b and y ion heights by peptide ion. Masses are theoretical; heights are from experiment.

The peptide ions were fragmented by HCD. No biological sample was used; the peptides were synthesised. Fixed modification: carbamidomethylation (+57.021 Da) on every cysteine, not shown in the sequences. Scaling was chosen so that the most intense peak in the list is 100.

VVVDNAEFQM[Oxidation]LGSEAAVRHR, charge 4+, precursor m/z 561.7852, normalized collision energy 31
175.119|14 = y1
199.144|34 = b2
298.213|3 = b3
312.178|2 = y2
355.214|5 = y6^2
413.239|2 = b4
414.884|3 = y11^3
419.736|3 = y7^2
457.570|3 = y12^3
463.252|9 = y8^2
491.762|100 = y9^2
506.593|7 = y13^3
527.282|5 = b5
548.305|75 = y10^2
598.320|8 = b6
621.822|57 = y11^2
685.852|27 = y12^2
759.386|27 = y13^2
823.907|15 = y14^2
859.426|6 = y15^2
874.430|2 = b8
916.447|5 = y16^2
973.961|5 = y17^2
1002.489|3 = b9

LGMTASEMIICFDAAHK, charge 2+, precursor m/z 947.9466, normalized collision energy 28
147.113|5 = y1
284.172|24 = y2
302.153|5 = b3
355.209|6 = y3
403.201|5 = b4
426.246|17 = y4
474.238|14 = b5
541.273|22 = y5
688.341|28 = y6
711.331|5 = y12^2
797.374|21 = y14^2
821.353|25 = b8
848.372|77 = y7
891.405|7 = y16^2
934.437|24 = b9
961.456|100 = y8
1047.521|7 = b10
1074.540|58 = y9
1205.581|53 = y10
1334.623|27 = y11
1421.655|55 = y12
1492.692|18 = y13

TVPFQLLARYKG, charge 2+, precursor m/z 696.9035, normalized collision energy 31
201.123|9 = b2
204.134|4 = y2
367.198|2 = y3
474.785|4 = y8^2
523.299|5 = y4
548.319|8 = y9^2
594.336|17 = y5
595.340|2 = b10^2
596.846|100 = y10^2
646.380|2 = y11^2
707.420|24 = y6
820.504|27 = y7
948.562|29 = y8
1026.609|1 = b9
1095.631|14 = y9
1192.684|34 = y10

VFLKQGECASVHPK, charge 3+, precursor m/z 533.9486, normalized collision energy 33
147.113|12 = y1
244.166|84 = y2
247.144|41 = b2
284.166|2 = y5^2
319.685|1 = y6^2
360.228|2 = b3
381.224|22 = y3
399.700|7 = y7^2
480.293|8 = y4
556.761|12 = y10^2
567.325|34 = y5
616.382|1 = b5
620.809|67 = y11^2
638.362|31 = y6
677.351|100 = y12^2
750.885|56 = y13^2
798.393|24 = y7
802.446|7 = b7
927.435|5 = y8
984.457|38 = y9
1112.515|33 = y10
1120.546|2 = b10
1219.614|2 = b11
1240.610|5 = y11

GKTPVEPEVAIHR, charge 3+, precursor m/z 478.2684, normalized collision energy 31
175.119|20 = y1
186.124|32 = b2
213.135|3 = y3^2
242.150|3 = b5^2
248.653|4 = y4^2
287.171|13 = b3
298.187|7 = y5^2
306.671|2 = b6^2
312.178|100 = y2
355.198|6 = b7^2
384.224|4 = b4
411.235|33 = y7^2
419.719|4 = b8^2
425.262|17 = y3
469.253|6 = b9^2
483.293|8 = b5
496.299|37 = y4
573.817|23 = y10^2
595.367|25 = y5
612.335|9 = b6
624.341|10 = y11^2
709.388|39 = b7
724.410|8 = y6
821.463|45 = y7
838.430|9 = b8
950.505|12 = y8

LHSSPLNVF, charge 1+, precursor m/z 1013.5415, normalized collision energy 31
251.150|100 = b2
338.182|56 = b3
425.214|48 = b4
589.334|92 = y5
635.351|23 = b6
676.366|21 = y6
749.394|71 = b7
848.462|78 = b8
900.457|23 = y8

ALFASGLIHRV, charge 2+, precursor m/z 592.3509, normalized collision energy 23
185.128|22 = b2
274.187|11 = y2
332.197|33 = b3
403.234|11 = b4
411.246|22 = y3
426.756|11 = y8^2
500.290|100 = y9^2
524.330|22 = y4
533.811|33 = b10^2
694.436|33 = y6
781.468|67 = y7
852.505|44 = y8
999.573|44 = y9

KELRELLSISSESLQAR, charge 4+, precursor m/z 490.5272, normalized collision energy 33
175.119|22 = y1
187.611|2 = y3^2
244.153|6 = y4^2
246.156|33 = y2
258.145|1 = b2
287.669|5 = y5^2
371.229|4 = b3
374.215|100 = y3
385.232|5 = b6^2
441.774|13 = b7^2
485.290|54 = b8^2
487.299|42 = y4
491.603|1 = b13^3
541.832|24 = b9^2
574.331|88 = y5
585.348|17 = b10^2
628.864|7 = b11^2
656.373|2 = b5
693.385|7 = b12^2
703.373|13 = y6
736.901|5 = b13^2
769.457|3 = b6
790.405|8 = y7
877.437|2 = y8
882.541|5 = b7
969.573|10 = b8
1082.657|3 = b9

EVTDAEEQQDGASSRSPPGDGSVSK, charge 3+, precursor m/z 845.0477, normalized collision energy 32
147.113|20 = y1
229.118|43 = b2
234.145|50 = y2
477.267|92 = y5
630.813|38 = y13^2
694.842|90 = y15^2
752.355|75 = y16^2
816.385|75 = y17^2
843.421|50 = y9
880.414|52 = y18^2
944.935|90 = y19^2
1009.456|80 = y20^2
1044.975|80 = y21^2
1102.489|77 = y22^2
1153.012|100 = y23^2
1388.676|48 = y15

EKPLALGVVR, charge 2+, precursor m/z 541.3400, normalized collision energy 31
175.119|3 = y1
258.145|3 = b2
412.771|55 = y8^2
430.277|13 = y4
468.282|1 = b4
476.819|5 = y9^2
543.361|12 = y5
614.398|26 = y6
727.482|11 = y7
824.535|100 = y8